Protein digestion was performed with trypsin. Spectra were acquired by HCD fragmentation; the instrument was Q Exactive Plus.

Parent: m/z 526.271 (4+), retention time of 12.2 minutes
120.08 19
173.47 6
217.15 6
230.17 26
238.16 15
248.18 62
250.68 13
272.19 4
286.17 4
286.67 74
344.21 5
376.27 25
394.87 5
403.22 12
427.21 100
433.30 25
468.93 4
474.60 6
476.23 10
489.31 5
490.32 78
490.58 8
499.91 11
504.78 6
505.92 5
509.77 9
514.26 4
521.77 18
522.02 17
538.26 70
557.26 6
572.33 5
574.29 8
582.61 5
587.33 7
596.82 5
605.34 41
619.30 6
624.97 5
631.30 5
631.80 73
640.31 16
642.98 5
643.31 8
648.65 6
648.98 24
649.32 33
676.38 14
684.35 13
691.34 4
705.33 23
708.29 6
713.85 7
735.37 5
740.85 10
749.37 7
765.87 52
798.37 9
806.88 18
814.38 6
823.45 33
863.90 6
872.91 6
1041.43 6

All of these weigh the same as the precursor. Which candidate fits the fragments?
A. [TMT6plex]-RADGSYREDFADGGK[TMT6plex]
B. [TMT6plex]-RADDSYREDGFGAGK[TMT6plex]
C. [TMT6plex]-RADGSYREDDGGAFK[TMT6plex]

A, [TMT6plex]-RADGSYREDFADGGK[TMT6plex]. In terms of matched b and y ions, the counts are 20 for A, 8 for B and 8 for C.

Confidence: 0.99
Explained peaks: 120.08 (immonium F), 217.15 (y_2^2+), 230.17 (cleaved tag), 286.67 (b_3^2+), 376.27 (y_1), 427.21 (b_9^3+), 433.30 (y_2), 476.23 (b_10^3+), 490.32 (y_3), 499.91 (b_11^3+), 509.77 (b_7-NH3^2+), 521.77 (p-H2O^4+), 522.02 (p-NH3^4+), 538.26 (b_12^3+), 557.26 (b_13^3+), 572.33 (b_3), 574.29 (b_8-NH3^2+), 587.33 (y_4-H2O), 605.34 (y_4), 631.30 (b_9-H2O^2+), 631.80 (b_9-NH3^2+), 640.31 (b_9^2+), 676.38 (y_5), 705.33 (b_10-NH3^2+), 713.85 (b_10^2+), 740.85 (b_11-NH3^2+), 749.37 (b_11^2+), 765.87 (y_12^2+), 798.37 (b_12-NH3^2+), 806.88 (b_12^2+), 814.38 (y_13-H2O^2+), 823.45 (y_6), 863.90 (b_14^2+)